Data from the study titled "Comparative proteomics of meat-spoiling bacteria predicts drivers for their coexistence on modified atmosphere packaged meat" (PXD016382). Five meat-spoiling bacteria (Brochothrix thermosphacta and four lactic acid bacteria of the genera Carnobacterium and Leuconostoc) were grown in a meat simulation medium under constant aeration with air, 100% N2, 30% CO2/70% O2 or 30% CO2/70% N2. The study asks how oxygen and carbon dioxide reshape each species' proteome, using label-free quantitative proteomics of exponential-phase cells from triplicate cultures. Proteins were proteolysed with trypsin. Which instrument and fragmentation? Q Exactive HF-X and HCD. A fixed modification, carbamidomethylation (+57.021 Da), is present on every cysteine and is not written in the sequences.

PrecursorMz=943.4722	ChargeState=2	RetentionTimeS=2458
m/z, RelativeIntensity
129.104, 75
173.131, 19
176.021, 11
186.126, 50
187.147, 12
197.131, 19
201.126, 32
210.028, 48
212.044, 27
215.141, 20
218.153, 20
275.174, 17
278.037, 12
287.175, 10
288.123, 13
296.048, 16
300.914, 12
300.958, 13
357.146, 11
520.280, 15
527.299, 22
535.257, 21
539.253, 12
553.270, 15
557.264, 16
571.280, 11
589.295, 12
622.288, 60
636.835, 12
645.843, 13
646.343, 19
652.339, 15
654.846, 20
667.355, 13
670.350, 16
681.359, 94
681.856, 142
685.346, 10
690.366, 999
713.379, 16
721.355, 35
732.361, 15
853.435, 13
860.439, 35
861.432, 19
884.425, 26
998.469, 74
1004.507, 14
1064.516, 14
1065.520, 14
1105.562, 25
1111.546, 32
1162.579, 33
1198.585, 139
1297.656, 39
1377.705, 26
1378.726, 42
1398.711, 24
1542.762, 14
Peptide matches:
#1 ITEGSTVSINYVSGSSER: confident
Calculated monoisotopic mass: 1884.9065 Da
Explained intensity: 22%
Backbone bonds with an ion: 11 of 17
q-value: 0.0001
Order not shown by the fragments: I1-T2, G4-S5, G14-R18
Peaks accounted for: 187.147: a2; 197.131: b2-18; 215.141: b2; 288.123: internal TEG; 535.257: y5; 571.280: b6-18; 589.295: b6; 622.288: y6; 670.350: b7-18; 721.355: y7; 884.425: y8; 998.469: y9; 1111.546: y10; 1198.585: y11; 1297.656: y12; 1398.711: y13; 1542.762: y15